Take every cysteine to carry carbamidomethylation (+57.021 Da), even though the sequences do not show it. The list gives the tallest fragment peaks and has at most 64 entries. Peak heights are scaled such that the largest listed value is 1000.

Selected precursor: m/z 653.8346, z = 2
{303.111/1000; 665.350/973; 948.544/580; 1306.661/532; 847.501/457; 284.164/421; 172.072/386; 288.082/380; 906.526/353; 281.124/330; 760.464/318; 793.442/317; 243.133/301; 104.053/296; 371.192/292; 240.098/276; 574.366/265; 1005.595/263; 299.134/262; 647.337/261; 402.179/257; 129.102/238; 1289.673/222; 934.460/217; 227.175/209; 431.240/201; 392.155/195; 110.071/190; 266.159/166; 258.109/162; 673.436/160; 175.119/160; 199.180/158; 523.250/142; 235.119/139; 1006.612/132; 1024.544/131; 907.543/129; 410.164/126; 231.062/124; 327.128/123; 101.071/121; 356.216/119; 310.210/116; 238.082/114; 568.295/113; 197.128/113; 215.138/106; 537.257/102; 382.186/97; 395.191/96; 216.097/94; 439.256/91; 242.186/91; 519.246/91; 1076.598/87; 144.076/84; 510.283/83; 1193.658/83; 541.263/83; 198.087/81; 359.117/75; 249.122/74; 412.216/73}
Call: DDGATSSVSALKR, confident
PTMs: none
Calculated monoisotopic mass: 1305.6525 Da
Error: +1.7 ppm
Intensity explained: 22%
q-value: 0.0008
Order not shown by the fragments: S9-K12
Assignments: y9 (948.544), precursor (1306.661), y8 (847.501), b3 (288.082), y7 (760.464), y5 (574.366), y6 (673.436), y1 (175.119), b2 (231.062), y11 (1076.598), b4 (359.117)

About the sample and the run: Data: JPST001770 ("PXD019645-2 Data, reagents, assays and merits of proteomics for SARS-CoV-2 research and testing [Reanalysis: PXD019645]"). Proteins were subjected to digestion with trypsin. Instrument | Orbitrap Fusion Lumos.